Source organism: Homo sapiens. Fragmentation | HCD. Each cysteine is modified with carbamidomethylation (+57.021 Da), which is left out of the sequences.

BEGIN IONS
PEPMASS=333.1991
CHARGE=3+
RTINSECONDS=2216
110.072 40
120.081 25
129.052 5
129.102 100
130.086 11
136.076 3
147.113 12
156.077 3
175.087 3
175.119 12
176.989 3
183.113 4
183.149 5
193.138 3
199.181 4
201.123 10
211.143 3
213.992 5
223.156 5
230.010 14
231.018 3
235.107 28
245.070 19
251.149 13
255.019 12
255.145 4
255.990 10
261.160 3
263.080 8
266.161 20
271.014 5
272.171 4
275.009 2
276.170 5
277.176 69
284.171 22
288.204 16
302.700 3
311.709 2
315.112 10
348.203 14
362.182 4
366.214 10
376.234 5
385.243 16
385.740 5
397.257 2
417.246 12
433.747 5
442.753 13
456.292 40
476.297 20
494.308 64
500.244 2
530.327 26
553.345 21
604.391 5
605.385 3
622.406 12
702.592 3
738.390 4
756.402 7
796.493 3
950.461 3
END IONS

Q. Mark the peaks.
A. 147.113 (y1) | 284.171 (y2) | 397.257 (y3) | 494.308 (y4) | 622.406 (y5) | 311.709 (y5^2+) | 385.243 (y6^2+) | 442.753 (y7^2+) | 129.102 (y1-H2O) | 130.086 (y1-NH3) | 266.161 (y2-H2O) | 476.297 (y4-H2O) | 605.385 (y5-NH3) | 433.747 (y7-H2O^2+) | 201.123 (a2) | 348.203 (internal PLH) | 110.072 (immonium H) | 120.081 (immonium F)

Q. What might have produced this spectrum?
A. {"LDFKPLHK": 0.99}

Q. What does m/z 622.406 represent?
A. The ion y5 gives the peak at m/z 622.406; it corresponds to the last 5 residues (KPLHK), charge 1+.

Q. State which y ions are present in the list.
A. y1, y2, y3, y4, y5, y6 and y7.